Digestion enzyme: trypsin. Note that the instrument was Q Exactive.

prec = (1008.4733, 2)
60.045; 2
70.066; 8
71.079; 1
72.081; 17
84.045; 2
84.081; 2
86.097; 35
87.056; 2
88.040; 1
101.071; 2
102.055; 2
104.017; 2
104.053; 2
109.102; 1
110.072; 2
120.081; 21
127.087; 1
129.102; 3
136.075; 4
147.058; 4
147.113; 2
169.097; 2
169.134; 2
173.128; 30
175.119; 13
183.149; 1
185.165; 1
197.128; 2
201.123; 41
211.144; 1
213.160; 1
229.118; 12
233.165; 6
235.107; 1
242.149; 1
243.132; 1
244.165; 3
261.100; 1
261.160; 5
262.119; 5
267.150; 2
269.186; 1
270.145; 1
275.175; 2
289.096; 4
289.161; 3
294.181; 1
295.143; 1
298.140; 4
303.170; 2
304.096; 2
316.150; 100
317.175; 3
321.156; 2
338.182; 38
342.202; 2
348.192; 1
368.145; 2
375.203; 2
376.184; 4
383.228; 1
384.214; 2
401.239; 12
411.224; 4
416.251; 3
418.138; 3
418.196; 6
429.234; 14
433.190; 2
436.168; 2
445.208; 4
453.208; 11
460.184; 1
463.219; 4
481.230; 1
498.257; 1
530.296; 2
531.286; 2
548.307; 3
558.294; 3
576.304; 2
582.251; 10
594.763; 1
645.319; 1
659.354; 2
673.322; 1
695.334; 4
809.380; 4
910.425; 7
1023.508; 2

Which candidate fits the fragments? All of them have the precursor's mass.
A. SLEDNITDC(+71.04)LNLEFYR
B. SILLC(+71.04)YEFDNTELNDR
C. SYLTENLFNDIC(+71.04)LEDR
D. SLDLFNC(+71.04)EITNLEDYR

Option D.

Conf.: 99%
Labelled peaks: a1 (60.045) | imm. E-18 (84.045) | imm. L/I (86.097) | imm. N (87.056) | imm. D (88.040) | imm. E (102.055) | imm. F (120.081) | imm. Y (136.075) | a2 (173.128) | y1 (175.119) | b2 (201.123) | internal LD (229.118) | internal LF-28 (233.165) | internal EI (243.132) | internal NC(+71.04)-28 (261.100) | internal LF (261.160) | internal FN (262.119) | internal NC(+71.04) (289.096) | b3-18 (298.140) | internal C(+71.04)E (304.096) | b3 (316.150) | y2-17 (321.156) | y2 (338.182) | internal LDL (342.202) | internal LFN (375.203) | internal DLF (376.184) | a4 (401.239) | b4-18 (411.224) | internal NC(+71.04)E (418.138) | b4 (429.234) | internal FNC(+71.04) (436.168) | y3 (453.208) | a5 (548.307) | b5-18 (558.294) | b5 (576.304) | y4 (582.251) | b6-17 (673.322) | y5 (695.334) | y6 (809.380) | y7 (910.425) | y8 (1023.508)